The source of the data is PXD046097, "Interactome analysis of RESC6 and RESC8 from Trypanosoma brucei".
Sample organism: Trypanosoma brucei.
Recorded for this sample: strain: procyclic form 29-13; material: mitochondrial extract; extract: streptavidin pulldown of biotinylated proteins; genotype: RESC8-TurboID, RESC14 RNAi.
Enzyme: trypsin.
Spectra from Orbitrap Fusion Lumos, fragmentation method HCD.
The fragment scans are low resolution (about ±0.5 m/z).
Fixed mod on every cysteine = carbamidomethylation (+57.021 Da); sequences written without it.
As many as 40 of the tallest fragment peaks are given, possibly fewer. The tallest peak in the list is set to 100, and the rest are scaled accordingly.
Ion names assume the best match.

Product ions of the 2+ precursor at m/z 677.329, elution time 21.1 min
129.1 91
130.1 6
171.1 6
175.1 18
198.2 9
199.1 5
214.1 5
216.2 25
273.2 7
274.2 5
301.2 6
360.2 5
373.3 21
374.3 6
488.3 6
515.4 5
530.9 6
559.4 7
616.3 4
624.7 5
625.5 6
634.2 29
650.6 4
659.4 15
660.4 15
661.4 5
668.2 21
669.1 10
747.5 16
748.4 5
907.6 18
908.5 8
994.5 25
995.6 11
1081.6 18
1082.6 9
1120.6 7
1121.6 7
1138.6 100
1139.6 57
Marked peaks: 175.1 [y1]; 198.2 [b2-H2O]; 216.2 [b2]; 273.2 [b3]; 360.2 [b4]; 373.3 [y3]; 488.3 [y4]; 559.4 [y5]; 634.2 [y12^2+]; 660.4 [y6]; 661.4 [y6 13C]; 668.2 [prec-H2O^2+]; 747.5 [y7]; 748.4 [y7 13C]; 907.6 [y8]; 908.5 [y8 13C]; 994.5 [y9]; 995.6 [y9 13C]; 1081.6 [y10]; 1082.6 [y10 13C]; 1120.6 [y11-H2O]; 1121.6 [y11-NH3]; 1138.6 [y11]; 1139.6 [y11 13C]
Peptide: SKGSSCSTADVVR [99%]
Modified residues: only the fixed ones
From protein: Delta-6 fatty acid desaturase, putative (Tb10.6k15.3610, Q38AQ3)
Species: Trypanosoma brucei
Measured neutral mass: 1352.643 Da